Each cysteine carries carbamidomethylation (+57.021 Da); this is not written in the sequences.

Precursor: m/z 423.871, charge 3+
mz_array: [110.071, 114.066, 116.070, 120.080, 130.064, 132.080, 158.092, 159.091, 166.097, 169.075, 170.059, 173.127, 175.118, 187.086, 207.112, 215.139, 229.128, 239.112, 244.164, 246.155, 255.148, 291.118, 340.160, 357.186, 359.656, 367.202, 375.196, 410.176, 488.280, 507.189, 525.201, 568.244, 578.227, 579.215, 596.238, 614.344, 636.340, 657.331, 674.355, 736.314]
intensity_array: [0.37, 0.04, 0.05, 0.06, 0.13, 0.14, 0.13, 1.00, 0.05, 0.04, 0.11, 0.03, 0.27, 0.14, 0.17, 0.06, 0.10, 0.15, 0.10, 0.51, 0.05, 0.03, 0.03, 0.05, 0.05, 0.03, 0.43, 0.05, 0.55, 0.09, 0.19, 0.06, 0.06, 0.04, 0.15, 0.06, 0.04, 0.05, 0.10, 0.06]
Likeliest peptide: no reliable match

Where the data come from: The biological material was derived from Saccharomycopsis capsularis. Sample details: strain: CBS5638; material: cells; time: 3 days (vegetative growth); medium: YPD agar. Protease for the digest: trypsin. The peptides were measured on Q Exactive. Note that fragments of known charge are reported as if singly charged.